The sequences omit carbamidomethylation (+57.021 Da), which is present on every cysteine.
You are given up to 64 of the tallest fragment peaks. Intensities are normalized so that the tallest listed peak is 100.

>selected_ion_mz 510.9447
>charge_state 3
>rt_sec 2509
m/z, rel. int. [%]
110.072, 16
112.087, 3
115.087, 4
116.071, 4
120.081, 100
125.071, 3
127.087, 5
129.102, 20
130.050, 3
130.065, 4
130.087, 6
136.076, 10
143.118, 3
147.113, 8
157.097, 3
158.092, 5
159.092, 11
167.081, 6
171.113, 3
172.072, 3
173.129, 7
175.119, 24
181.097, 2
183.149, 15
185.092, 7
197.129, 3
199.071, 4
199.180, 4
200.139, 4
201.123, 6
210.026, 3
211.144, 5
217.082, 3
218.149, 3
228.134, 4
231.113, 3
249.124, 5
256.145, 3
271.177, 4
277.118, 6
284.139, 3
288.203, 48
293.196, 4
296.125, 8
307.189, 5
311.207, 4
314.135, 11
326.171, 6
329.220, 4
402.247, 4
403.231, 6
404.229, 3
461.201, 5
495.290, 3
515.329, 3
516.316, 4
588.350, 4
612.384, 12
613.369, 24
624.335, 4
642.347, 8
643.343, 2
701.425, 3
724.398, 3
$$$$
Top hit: KSLPSEFEPIN[Deamidated]LR (0.99)
Intensity explained: 67% | Cleavages seen: 7 of 12 | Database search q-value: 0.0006 | Stretches of unproven order: K1-L3, P4-E6, F7-E8
Labelled peaks: 175.119 -> y1, 288.203 -> y2, 403.231 -> y3, 516.316 -> y4, 613.369 -> y5, 307.189 -> y5²⁺, 329.220 -> b3, 642.347 -> b6, 158.092 -> y1-NH3, 271.177 -> y2-NH3, 724.398 -> y6-H2O, 311.207 -> b3-H2O, 495.290 -> b5-H2O, 624.335 -> b6-H2O, 157.097 -> int. PS-CO, 167.081 -> int. PS-H2O, 173.129 -> int. SL-CO, 183.149 -> int. LP-CO, 185.092 -> int. PS, 199.071 -> int. SE-H2O, 201.123 -> int. SL, 211.144 -> int. LP, 217.082 -> int. SE, 249.124 -> int. EF-CO, 277.118 -> int. EF, 296.125 -> int. PSE-H2O, 314.135 -> int. PSE, 326.171 -> int. PIN[Deamidated], 461.201 -> int. PSEF, 112.087 -> imm. R-NH3, 120.081 -> imm. F

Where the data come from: Protease used: trypsin. Ions fragmented via HCD.